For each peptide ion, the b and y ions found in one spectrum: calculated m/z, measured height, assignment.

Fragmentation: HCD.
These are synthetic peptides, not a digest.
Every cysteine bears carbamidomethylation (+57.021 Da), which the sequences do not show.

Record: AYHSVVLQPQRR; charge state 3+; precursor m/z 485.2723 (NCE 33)
175.119/0.060 (y1); 235.108/0.020 (b2); 278.669/0.030 (y4++); 342.699/0.010 (y5++); 372.167/0.080 (b3)
399.241/0.030 (y6++); 448.775/0.070 (y7++); 459.199/0.020 (b4); 498.309/0.190 (y8++); 541.825/1.000 (y9++)
556.331/0.050 (y4); 610.355/0.430 (y10++); 657.336/0.020 (b6); 691.886/0.030 (y11++); 797.474/0.020 (y6)

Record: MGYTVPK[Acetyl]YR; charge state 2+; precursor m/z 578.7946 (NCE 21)
189.069/0.010 (b2); 303.174/0.010 (y4++); 352.133/0.090 (b3); 453.180/0.070 (b4); 484.764/0.070 (y7++)
552.249/0.180 (b5); 605.341/1.000 (y4); 704.409/0.140 (y5); 805.457/0.200 (y6); 968.520/0.030 (y7)
1025.542/0.090 (y8)

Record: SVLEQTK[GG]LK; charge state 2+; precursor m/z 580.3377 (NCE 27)
147.113/0.120 (y1); 187.108/0.670 (b2); 260.197/0.130 (y2); 300.192/0.240 (b3); 366.224/0.040 (y5++)
429.234/0.100 (b4); 430.745/0.050 (y6++); 487.287/0.830 (y7++); 502.335/0.150 (y3); 536.822/0.050 (y8++)
557.293/0.030 (b5); 603.382/0.330 (y4); 658.341/0.030 (b6); 731.441/0.600 (y5); 860.484/0.820 (y6)
900.479/0.040 (b7); 973.568/1.000 (y7); 1013.563/0.060 (b8)

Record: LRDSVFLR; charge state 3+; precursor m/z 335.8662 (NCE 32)
175.119/0.560 (y1); 236.629/0.040 (b4++); 270.192/0.080 (b2); 288.203/0.530 (y2); 385.219/0.290 (b3)
435.271/1.000 (y3); 446.754/0.050 (y7++); 472.251/0.640 (b4); 571.320/0.110 (b5)

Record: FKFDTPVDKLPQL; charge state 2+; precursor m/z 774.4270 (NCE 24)
260.160/0.050 (y2); 276.171/0.340 (b2); 357.213/1.000 (y3); 423.239/0.100 (b3); 470.297/0.070 (y4)
538.266/0.160 (b4); 596.324/0.030 (b10++); 598.392/0.090 (y5); 639.314/0.220 (b5); 644.850/0.070 (b11++)
700.893/0.080 (y12++); 708.880/0.360 (b12++); 713.419/0.050 (y6); 812.488/0.020 (y7); 835.435/0.030 (b7)
909.540/0.330 (y8); 950.462/0.060 (b8); 1010.588/0.100 (y9); 1078.557/0.050 (b9); 1125.615/0.070 (y10)
1191.641/0.410 (b10); 1272.683/0.190 (y11); 1288.694/0.010 (b11)

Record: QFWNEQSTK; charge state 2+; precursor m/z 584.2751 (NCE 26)
147.113/0.120 (y1); 248.160/0.080 (y2); 276.134/0.240 (b2); 335.193/0.240 (y3); 446.712/0.280 (y7++)
462.214/0.080 (b3); 463.251/0.240 (y4); 520.246/0.040 (y8++); 576.257/0.160 (b4); 592.294/0.400 (y5)
706.337/0.840 (y6); 892.416/1.000 (y7); 1039.484/0.120 (y8)

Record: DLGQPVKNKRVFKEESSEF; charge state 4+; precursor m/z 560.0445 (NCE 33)
166.086/1.000 (y1); 229.118/0.330 (b2); 286.140/0.050 (b3); 295.129/0.020 (y2); 414.198/0.040 (b4)
590.328/0.020 (b15+++); 608.660/0.210 (y15+++); 619.339/0.020 (b16+++); 648.350/0.030 (b17+++); 651.346/0.010 (y16+++)
670.353/0.260 (y17+++); 691.364/0.050 (b18+++); 691.899/0.020 (b12++); 708.048/0.010 (y18+++); 755.946/0.010 (b13++)
814.426/0.060 (y13++); 820.468/0.020 (b14++); 863.960/0.020 (y14++); 884.989/0.020 (b15++); 912.486/0.300 (y15++)
928.505/0.020 (b16++)

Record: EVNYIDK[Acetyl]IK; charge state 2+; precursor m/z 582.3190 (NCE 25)
147.113/0.160 (y1); 229.118/0.240 (b2); 260.197/0.080 (y2); 343.161/0.140 (b3); 411.242/0.050 (y6++)
430.302/0.100 (y3); 468.263/0.200 (y7++); 506.225/0.080 (b4); 517.798/0.030 (y8++); 545.329/0.830 (y4)
619.309/0.020 (b5); 658.413/1.000 (y5); 821.477/0.450 (y6); 904.441/0.010 (b7); 935.520/0.800 (y7)
1017.525/0.010 (b8); 1034.588/0.010 (y8)

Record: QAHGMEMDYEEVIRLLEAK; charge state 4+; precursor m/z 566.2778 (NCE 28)
147.113/0.080 (y1); 218.150/0.290 (y2); 327.637/0.100 (b6++); 337.162/0.040 (b3); 347.193/0.030 (y3)
365.235/0.030 (y6++); 393.157/0.030 (b7++); 394.183/0.020 (b4); 421.777/0.050 (y7++); 450.671/0.130 (b8++)
454.926/0.100 (y11+++); 471.311/0.110 (y8++); 525.224/0.070 (b5); 535.832/0.420 (y9++); 536.948/0.040 (y13+++)
573.361/0.020 (y5); 600.353/0.700 (y10++); 654.266/0.370 (b6); 681.885/0.700 (y11++); 688.336/0.020 (y17+++)
712.015/0.020 (y18+++); 729.462/0.020 (y6); 739.398/1.000 (y12++); 785.307/0.060 (b7); 804.919/0.260 (y13++)
842.546/0.030 (y7); 869.440/0.050 (y14++); 900.334/0.140 (b8); 941.614/0.020 (y8); 1063.397/0.020 (b9)
1070.657/0.020 (y9)

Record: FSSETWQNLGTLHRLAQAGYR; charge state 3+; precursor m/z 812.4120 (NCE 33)
175.119/0.150 (y1); 235.108/0.050 (b2); 536.294/0.100 (y9++); 643.360/0.030 (y11++); 665.337/0.030 (y6)
671.871/0.350 (y12++); 728.413/0.190 (y13++); 785.434/0.540 (y14++); 849.463/0.790 (y15++); 921.468/0.030 (b16++)
942.503/0.650 (y16++); 993.027/0.510 (y17++); 1049.527/0.050 (b19++); 1057.548/1.000 (y18++); 1101.064/0.260 (y19++)
1144.580/0.150 (y20++)

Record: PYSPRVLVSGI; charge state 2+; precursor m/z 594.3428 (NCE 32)
132.102/0.300 (y1); 189.123/0.280 (y2); 261.123/0.290 (b2); 276.155/0.160 (y3); 348.155/0.160 (b3)
350.692/0.040 (b6++); 375.224/0.020 (y4); 407.235/0.170 (b7++); 456.769/0.080 (b8++); 500.285/0.060 (b9++)
528.795/0.040 (b10++); 601.309/0.030 (b5); 700.378/0.060 (b6); 743.477/0.020 (y7); 813.462/0.260 (b7)
840.530/0.420 (y8); 912.530/0.390 (b8); 927.562/1.000 (y9); 999.562/0.160 (b9); 1056.584/0.250 (b10)
1090.625/0.520 (y10)

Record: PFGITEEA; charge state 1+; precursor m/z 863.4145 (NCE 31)
245.128/0.220 (b2); 302.150/1.000 (b3); 415.234/0.200 (b4); 449.188/0.060 (y4); 516.282/0.090 (b5)
645.324/0.120 (b6); 774.367/0.080 (b7)

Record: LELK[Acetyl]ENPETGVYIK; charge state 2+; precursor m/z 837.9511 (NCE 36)
147.113/0.260 (y1); 243.134/1.000 (b2); 260.197/0.190 (y2); 356.218/0.110 (b3); 423.260/0.450 (y3)
453.750/0.020 (y8++); 522.329/0.100 (y4); 526.324/0.080 (b4); 579.350/0.250 (y5); 655.366/0.020 (b5)
680.398/0.310 (y6); 769.409/0.030 (b6); 809.440/0.070 (y7); 906.493/0.860 (y8); 1020.536/0.310 (y9)
1149.579/0.360 (y10); 1319.684/0.100 (y11); 1432.768/0.050 (y12)

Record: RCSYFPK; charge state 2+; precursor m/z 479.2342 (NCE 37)
147.113/0.360 (y1); 244.166/0.810 (y2); 317.139/0.050 (b2); 391.234/0.040 (y3); 404.171/0.320 (b3)
567.234/1.000 (b4); 714.303/0.800 (b5)